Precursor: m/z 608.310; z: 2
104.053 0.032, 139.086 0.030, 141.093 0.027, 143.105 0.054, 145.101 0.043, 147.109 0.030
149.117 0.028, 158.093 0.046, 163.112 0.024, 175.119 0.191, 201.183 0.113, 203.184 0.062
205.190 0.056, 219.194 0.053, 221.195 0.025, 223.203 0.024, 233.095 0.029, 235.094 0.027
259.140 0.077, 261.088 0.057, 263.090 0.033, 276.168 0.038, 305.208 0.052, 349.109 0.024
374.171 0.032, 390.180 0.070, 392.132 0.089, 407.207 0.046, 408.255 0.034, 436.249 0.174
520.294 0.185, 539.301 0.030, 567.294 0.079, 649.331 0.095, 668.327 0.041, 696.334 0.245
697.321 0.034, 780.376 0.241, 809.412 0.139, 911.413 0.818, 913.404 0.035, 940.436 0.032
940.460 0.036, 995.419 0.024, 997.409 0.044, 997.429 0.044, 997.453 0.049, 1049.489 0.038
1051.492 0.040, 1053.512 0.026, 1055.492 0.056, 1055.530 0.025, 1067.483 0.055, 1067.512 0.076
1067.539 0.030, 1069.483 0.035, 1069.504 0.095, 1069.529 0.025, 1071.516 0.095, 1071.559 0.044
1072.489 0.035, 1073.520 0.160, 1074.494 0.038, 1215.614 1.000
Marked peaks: {"prec": 1215.614, "b3": 696.334, "y6": 780.376, "y1": 175.119, "y4": 520.294, "b1": 436.249, "b4": 809.412, "y5": 649.331, "b2": 567.294, "y2-NH3": 259.140, "y3-NH3": 390.180, "y1-NH3": 158.093, "y3": 407.207, "y2": 276.168, "b5": 940.460, "a1": 408.255, "Imm-M": 104.053, "a2": 539.301}
Call: (+304.21)-MMEIMTR
Confidence: 99%
PTMs: an iTRAQ 8-plex tag on the N-terminus
Formula: C43[13C]7H90N13[15N]O14S3
Intensity explained: 49%
Cleavages seen: 6 of 6
Neutral mass: 1214.605 Da

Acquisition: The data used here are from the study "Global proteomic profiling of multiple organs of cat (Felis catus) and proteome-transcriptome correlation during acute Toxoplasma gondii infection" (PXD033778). The sample is from Felis catus. Experimental condition: time: 7 days post-infection. The peptides come from proteins digested with trypsin. The experiment used TripleTOF 5600 as its mass spectrometer.